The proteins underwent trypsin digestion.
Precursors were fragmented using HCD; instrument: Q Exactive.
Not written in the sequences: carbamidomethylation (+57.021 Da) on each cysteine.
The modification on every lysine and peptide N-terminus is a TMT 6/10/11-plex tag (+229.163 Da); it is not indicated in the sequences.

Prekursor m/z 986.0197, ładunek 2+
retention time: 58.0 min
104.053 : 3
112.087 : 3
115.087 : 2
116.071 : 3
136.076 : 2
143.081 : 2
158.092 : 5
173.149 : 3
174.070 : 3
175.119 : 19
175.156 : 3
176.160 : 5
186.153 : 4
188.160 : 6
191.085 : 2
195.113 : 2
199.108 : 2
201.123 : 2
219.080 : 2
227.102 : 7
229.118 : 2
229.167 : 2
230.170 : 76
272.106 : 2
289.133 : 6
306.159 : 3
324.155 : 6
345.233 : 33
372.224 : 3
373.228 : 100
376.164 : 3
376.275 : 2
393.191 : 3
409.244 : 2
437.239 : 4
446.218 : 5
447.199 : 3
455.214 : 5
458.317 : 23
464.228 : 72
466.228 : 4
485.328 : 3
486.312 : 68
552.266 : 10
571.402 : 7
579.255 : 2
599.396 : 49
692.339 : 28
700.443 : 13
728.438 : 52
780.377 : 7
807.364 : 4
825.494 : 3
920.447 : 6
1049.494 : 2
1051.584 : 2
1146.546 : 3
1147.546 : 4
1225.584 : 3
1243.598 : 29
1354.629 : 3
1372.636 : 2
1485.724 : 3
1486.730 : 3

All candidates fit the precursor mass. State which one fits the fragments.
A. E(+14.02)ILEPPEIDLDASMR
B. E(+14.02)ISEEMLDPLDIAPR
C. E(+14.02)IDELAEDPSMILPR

A = E(+14.02)ILEPPEIDLDASMR.

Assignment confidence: highly likely, 90%
Marked peaks:
- Imm-M, 104.05
- Imm-R-NH3, 112.09
- y1-NH3, 158.09
- y1, 175.12
- internal SM-CO, 191.09
- internal PP, 195.11
- internal EP-CO, 199.11
- internal ID-CO, 201.12
- internal SM, 219.08
- internal EP, 227.10
- internal ID, 229.12
- intact tag, 230.17
- y2-NH3, 289.13
- y2, 306.16
- internal EPP, 324.16
- a1, 345.23
- b1, 373.23
- y3-NH3, 376.16
- y3, 393.19
- internal LEPP, 437.24
- y4-H2O, 446.22
- y4-NH3, 447.20
- internal PEID, 455.21
- a2, 458.32
- y4, 464.23
- b2, 486.31
- internal PPEID, 552.27
- a3, 571.40
- y5, 579.26
- b3, 599.40
- y6, 692.34
- a4, 700.44
- b4, 728.44
- y7, 807.36
- b5, 825.49
- y8, 920.45
- y9, 1049.49
- b7, 1051.58
- y10, 1146.55
- y10 isotope, 1147.55
- y11-H2O, 1225.58
- y11, 1243.60
- y12-H2O, 1354.63
- y12, 1372.64
- y13, 1485.72
- y13 isotope, 1486.73